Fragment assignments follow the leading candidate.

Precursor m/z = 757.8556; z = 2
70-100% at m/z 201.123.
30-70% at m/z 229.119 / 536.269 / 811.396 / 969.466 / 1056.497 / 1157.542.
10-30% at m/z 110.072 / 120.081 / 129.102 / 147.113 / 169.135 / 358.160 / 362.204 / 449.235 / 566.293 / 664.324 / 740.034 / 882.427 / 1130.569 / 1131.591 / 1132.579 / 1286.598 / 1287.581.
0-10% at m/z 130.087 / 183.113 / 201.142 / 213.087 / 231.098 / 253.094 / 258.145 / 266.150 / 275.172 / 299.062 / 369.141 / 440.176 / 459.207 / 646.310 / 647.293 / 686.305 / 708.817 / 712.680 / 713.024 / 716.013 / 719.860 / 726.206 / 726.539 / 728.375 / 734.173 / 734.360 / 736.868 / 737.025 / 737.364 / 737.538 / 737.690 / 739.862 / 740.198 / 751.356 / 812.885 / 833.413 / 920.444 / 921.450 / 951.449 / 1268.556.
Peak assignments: {"y1": 147.11, "y2": 275.17, "y3": 362.20, "y4": 449.24, "y5": 536.27, "y6": 664.32, "y7": 811.40, "y8": 882.43, "y9": 969.47, "y10": 1056.50, "y11": 1157.54, "y12": 1286.60, "b2": 229.12, "b3": 358.16, "b4": 459.21, "y1-H2O": 129.10, "y1-NH3": 130.09, "y2-NH3": 258.15, "y6-H2O": 646.31, "y9-H2O": 951.45, "b7-H2O": 686.31, "a2": 201.12, "ET-H2O internal": 213.09, "ET internal": 231.10, "immonium F": 120.08}
Match: N[+0.9840]LETSSAFQSSSQK (0.99)
PTMs: deamidation on N1
Calculated mass: 1513.6896 Da
Backbone bonds with an ion: 12 of 13
Protein: Zinc finger protein 281 (ZNF281, Q9Y2X9)
Location: 774-787
Neutral mass: 1513.697 Da

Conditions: Source organism: Homo sapiens. Sample conditions: strain: U2OS; treatment: untreated; time: 0 h; extract: His10-SUMO-2 conjugate purification (denaturing). Proteins were proteolysed with trypsin. Ions fragmented via HCD.